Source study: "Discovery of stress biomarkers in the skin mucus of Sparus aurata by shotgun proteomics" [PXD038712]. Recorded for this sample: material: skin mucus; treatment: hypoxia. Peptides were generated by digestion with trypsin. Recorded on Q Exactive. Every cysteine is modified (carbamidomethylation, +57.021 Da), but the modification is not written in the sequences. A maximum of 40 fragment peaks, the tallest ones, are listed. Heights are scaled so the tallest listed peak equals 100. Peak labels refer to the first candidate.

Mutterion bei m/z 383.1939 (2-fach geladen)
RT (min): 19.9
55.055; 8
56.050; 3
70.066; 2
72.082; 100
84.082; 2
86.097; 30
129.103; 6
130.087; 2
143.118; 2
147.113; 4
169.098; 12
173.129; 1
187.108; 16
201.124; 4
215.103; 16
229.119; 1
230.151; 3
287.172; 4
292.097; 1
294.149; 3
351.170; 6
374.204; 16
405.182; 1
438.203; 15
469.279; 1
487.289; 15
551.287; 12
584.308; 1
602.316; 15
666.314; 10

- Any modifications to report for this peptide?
  Yes, list oxidation on M6.

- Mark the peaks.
  y1 +K (147.113), y2 +M(ox) (294.149), y3 +G (351.170), y4 +S (438.203), y5 +I (551.287), y6 +D (666.314), b2 +VD (215.103), y1-H2O (129.103), y1-NH3 (130.087), y2-CH4SO (230.151), y3-CH4SO (287.172), y4-CH4SO (374.204), y5-CH4SO (487.289), y6-CH4SO (602.316), a2 (187.108), internal IS-CO (173.129), internal IS (201.124), internal DI (229.119), internal SGM(ox) (292.097), internal ISGM(ox) (405.182), immonium V (72.082), immonium K-NH3 (84.082), immonium L/I (86.097)

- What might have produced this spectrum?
  VDISGM(ox)K
Assignment confidence: 0.99